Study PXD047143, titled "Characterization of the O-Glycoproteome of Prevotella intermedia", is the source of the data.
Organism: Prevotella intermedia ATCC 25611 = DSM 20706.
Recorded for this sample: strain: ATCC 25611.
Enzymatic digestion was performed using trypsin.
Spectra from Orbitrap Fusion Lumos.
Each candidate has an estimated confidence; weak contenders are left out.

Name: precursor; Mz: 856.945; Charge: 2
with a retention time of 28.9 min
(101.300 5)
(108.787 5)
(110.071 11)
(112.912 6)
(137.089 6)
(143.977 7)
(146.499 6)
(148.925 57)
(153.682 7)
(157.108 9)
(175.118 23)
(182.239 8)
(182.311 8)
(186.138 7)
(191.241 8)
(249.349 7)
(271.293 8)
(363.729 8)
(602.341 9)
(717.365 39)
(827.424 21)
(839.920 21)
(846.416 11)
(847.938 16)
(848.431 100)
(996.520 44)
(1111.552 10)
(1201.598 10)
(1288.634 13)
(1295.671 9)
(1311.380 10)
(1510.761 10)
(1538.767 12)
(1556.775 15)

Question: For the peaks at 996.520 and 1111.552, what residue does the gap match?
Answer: The difference is 115.032, which corresponds to aspartate (D), residue mass 115.027.

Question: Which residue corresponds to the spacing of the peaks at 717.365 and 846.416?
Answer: The spacing of 129.051 matches glutamate (E), whose residue mass is 129.043.

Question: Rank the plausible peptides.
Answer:
  RFNAIDENLQSHLR (confident, 99%)

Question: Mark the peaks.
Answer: immonium H (110.07), y1-H2O (157.11), y1 (175.12), b5 (602.34), b6 (717.37), b7 (846.42), precursor-H2O^2 (847.94), precursor-NH3^2 (848.43), y8 (996.52), y9 (1111.55), b10 (1201.60), b11 (1288.63), y11 (1295.67), b13 (1538.77), y13 (1556.78)

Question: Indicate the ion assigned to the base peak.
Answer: Identity of m/z 848.431: precursor-NH3^2 - the whole peptide after loss of ammonia.